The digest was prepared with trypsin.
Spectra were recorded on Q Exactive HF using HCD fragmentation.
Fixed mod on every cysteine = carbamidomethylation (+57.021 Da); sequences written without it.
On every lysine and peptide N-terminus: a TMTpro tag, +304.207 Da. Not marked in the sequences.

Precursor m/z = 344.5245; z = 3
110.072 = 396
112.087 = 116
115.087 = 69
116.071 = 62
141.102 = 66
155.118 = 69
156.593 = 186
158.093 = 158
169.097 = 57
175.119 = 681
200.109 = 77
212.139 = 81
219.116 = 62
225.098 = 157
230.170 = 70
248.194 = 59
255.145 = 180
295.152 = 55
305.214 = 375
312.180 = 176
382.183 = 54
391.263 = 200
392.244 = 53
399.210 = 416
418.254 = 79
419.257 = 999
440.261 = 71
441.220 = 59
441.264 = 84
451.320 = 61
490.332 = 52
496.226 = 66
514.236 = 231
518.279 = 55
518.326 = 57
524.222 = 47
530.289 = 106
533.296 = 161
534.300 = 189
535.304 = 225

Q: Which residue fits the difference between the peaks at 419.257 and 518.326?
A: Measured gap 99.069 versus residue mass 99.068: a match to valine (V).

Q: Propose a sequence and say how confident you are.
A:
#1 GGVDSHR	0.99

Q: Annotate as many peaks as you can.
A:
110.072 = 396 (immonium H)
112.087 = 116 (immonium R-NH3)
115.087 = 69 (unknown)
116.071 = 62 (unknown)
141.102 = 66 (unknown)
155.118 = 69 (unknown)
156.593 = 186 (y2²⁺)
158.093 = 158 (y1-NH3)
169.097 = 57 (unknown)
175.119 = 681 (y1)
200.109 = 77 (y3²⁺)
212.139 = 81 (unknown)
219.116 = 62 (unknown)
225.098 = 157 (int SH)
230.170 = 70 (unknown)
248.194 = 59 (unknown)
255.145 = 180 (unknown)
295.152 = 55 (y2-NH3)
305.214 = 375 (cleaved tag)
312.180 = 176 (y2)
382.183 = 54 (y3-NH3)
391.263 = 200 (a2)
392.244 = 53 (unknown)
399.210 = 416 (y3)
418.254 = 79 (unknown)
419.257 = 999 (b2)
440.261 = 71 (unknown)
441.220 = 59 (unknown)
441.264 = 84 (unknown)
451.320 = 61 (unknown)
490.332 = 52 (a3)
496.226 = 66 (y4-H2O)
514.236 = 231 (y4)
518.279 = 55 (unknown)
518.326 = 57 (b3)
524.222 = 47 (unknown)
530.289 = 106 (unknown)
533.296 = 161 (unknown)
534.300 = 189 (unknown)
535.304 = 225 (unknown)